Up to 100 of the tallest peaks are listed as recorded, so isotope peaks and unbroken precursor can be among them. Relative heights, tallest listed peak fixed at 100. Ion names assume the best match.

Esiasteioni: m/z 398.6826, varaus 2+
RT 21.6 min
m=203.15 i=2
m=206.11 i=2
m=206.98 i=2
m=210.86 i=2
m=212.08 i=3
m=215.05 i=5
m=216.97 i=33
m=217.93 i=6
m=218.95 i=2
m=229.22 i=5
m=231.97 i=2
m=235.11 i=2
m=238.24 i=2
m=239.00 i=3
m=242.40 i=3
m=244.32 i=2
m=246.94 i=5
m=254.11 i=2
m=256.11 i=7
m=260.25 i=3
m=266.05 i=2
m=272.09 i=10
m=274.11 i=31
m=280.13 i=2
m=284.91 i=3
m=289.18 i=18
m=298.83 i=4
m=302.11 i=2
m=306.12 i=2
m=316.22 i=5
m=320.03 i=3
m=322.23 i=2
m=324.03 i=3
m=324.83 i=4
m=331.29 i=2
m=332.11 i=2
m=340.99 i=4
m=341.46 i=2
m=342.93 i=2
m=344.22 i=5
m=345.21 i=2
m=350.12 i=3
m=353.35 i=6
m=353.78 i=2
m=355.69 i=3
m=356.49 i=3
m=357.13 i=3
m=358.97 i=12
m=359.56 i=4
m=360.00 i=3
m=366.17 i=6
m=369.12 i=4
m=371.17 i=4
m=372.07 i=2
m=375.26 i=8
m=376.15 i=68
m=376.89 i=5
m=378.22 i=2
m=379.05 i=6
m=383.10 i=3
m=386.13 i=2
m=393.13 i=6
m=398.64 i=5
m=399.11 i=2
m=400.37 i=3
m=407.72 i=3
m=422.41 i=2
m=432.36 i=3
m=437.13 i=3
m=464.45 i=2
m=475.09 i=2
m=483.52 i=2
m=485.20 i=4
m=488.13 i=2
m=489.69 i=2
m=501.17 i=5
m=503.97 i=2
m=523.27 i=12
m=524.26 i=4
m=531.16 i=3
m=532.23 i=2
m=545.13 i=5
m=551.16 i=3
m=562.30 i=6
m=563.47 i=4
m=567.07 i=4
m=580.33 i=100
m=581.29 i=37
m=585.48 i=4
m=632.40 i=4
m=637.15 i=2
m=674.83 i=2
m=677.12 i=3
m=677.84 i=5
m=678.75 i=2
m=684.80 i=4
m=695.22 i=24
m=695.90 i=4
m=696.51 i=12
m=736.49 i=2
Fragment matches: 289.18 y3 +GGR | 376.15 y4 +S | 523.27 y5 +F | 580.33 y6 +G | 695.22 y7 +D | 216.97 b2 +TD | 274.11 b3 +G | 272.09 y3-NH3 | 562.30 y6-H2O | 256.11 b3-H2O | 524.26 y5 13C | 581.29 y6 13C
Candidates, best first:
- TDGFSGGR, 0.99
Modified residues: none; Chemical formula: C32H49N11O13; Intensity explained: 54%; Cleavages seen: 5 of 7; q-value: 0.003; Precursor neutral mass: 795.351 Da; Cleavage: one end was not made by the enzyme; Order taken from the database: G6-R8

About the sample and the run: The analysed material came from Arabidopsis thaliana. Recorded for this sample: genotype: DCS6 overexpression (YFP tag); treatment: immunoprecipitation bait DCS6 (YFP tag). Digestion was done with trypsin. Instrument: Orbitrap Fusion; fragmentation: HCD. Fragment masses are of low resolution, good to about 0.5 m/z.